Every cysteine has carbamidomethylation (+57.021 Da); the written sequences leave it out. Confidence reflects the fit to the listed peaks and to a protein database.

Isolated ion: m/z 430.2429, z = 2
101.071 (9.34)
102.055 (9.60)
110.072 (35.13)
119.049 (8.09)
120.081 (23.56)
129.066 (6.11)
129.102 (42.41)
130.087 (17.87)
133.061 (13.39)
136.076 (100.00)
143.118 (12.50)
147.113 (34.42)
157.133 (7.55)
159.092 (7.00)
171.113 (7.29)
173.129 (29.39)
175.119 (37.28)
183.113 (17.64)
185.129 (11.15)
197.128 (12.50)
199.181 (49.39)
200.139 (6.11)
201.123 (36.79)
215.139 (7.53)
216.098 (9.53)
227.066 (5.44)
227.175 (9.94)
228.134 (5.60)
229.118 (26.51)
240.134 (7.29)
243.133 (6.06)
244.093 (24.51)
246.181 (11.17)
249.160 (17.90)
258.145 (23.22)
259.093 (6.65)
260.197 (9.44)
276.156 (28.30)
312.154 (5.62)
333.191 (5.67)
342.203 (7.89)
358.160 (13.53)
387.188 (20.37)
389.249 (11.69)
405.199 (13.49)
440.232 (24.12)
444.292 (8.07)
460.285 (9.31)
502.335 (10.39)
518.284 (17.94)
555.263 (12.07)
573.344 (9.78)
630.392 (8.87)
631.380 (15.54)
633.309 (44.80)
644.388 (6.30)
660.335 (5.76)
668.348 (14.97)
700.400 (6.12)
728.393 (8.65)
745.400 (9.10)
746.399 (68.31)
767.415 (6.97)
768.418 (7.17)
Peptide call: ILDIEEK
P(correct): 50%
Alternatives: LIDIEEK (prob. 50%)
Mass alone cannot separate the I and L versions.
Neutral mass: 858.471 Da
Annotation, assuming the first: imm(E) (102.055) | y1-H2O (129.102) | y1-NH3 (130.087) | y1 (147.113) | a2 (199.181) | b2 (227.175) | y2-H2O (258.145) | y2 (276.156) | b3 (342.203) | int DIE (358.160) | y3-H2O (387.188) | y3 (405.199) | y4 (518.284) | y5 (633.309) | y6 (746.399)

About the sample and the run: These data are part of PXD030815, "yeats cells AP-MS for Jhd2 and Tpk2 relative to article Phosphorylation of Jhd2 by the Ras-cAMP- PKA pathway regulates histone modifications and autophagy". The sample was obtained from Saccharomyces cerevisiae. Recorded for this sample: material: affinity-purified protein complexes from cell lysate; medium: YPD rich medium; time: grown to OD600 1.0; extract: anti-FLAG or IgG bead affinity purification, on-bead trypsin digest. The protease used was trypsin. The measurements used Q Exactive HF as the mass spectrometer and HCD for fragmentation.